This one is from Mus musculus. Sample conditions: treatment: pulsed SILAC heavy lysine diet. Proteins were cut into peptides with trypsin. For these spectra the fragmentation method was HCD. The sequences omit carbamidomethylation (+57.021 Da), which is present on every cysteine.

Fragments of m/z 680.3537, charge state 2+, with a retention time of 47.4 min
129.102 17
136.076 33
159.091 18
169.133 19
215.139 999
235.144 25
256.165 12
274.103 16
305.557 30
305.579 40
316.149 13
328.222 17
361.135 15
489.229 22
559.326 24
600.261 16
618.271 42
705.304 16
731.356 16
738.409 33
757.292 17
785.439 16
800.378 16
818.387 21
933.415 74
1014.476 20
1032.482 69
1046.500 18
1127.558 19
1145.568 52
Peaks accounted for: y2 +PV at 215.139, y3 +I at 328.222, b3 +SGE at 274.103, b4 +S at 361.135, b5 +K at 489.229, b6 +E at 618.271, b7 +S at 705.304, b8 +L at 818.387, b9 +D at 933.415, b10 +V at 1032.482, b11 +I at 1145.568, b6-18 at 600.261, b8-18 at 800.378, b10-18 at 1014.476, b11-18 at 1127.558, int SLD at 316.149
Proposed peptide: SGESKESLDVIPV (0.99)
Mods: none; Formula: C58H98N14O23; Calculated monoisotopic mass: 1358.6929 Da; Precursor mass error: -0.1 ppm; Bonds covered: 9 of 12; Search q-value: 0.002; Species: Mus musculus; Precursor neutral mass: 1358.693 Da; Termini: one end was not made by the enzyme